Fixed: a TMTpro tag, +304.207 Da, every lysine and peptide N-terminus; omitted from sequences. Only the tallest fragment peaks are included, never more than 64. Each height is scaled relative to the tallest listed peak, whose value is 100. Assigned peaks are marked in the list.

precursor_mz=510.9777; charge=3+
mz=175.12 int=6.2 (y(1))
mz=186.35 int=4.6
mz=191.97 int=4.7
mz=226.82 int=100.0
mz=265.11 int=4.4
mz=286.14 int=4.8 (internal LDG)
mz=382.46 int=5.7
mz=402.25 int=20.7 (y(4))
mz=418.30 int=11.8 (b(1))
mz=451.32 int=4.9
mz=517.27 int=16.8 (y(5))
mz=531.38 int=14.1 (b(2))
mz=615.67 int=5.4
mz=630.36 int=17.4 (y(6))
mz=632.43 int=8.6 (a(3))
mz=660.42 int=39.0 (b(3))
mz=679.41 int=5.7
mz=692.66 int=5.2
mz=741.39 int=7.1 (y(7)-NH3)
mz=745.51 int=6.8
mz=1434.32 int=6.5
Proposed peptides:
1. LLEIQLDGLGR	99%
Precursor error: +0.7 ppm
Bond coverage: 7 of 10
Source protein: histidine kinase (Bd3750, Q6MH15)
Taxon: Bdellovibrio bacteriovorus
Neutral mass: 1529.911 Da

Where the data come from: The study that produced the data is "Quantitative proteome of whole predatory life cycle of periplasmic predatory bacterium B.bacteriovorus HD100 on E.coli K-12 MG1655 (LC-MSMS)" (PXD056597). Sample: Bdellovibrio bacteriovorus HD100. Sample conditions: strain: HD100 and K-12 MG1655; material: cell pellet; genotype: wild type; medium: Ca/HEPES buffer. Digest: trypsin. The instrument was Orbitrap Fusion Lumos.